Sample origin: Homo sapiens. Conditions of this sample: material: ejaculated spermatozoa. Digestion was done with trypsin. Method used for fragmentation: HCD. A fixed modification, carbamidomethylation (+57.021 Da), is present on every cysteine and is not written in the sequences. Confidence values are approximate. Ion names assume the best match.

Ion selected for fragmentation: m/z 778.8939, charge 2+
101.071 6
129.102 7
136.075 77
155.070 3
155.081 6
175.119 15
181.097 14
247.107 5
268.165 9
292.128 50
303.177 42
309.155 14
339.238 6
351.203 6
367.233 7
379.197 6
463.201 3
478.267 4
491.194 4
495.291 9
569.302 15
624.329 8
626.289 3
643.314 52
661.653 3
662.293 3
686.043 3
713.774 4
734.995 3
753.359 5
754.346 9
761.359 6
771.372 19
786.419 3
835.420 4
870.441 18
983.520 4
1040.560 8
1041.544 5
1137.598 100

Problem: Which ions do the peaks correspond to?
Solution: y11 = 1137.60 | Imm-Y = 136.08 | y6 = 643.31 | b3 = 292.13 | y2 = 303.18 | y7 = 771.37 | y8 = 870.44 | y11²⁺ = 569.30 | y1 = 175.12 | internal-PGL = 268.17 | internal-PGLVQ = 495.29 | y7-NH3 = 754.35 | y12-H2O²⁺ = 624.33 | internal-PGLV = 367.23 | a2 = 101.07 | internal-PG = 155.08 | y7-H2O = 753.36 | y9 = 983.52 | y6-NH3 = 626.29 | b8 = 786.42

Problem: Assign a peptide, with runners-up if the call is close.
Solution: GAYQPGLVQPGADQR
Certainty: secure, 99%
Alternatives: nothing close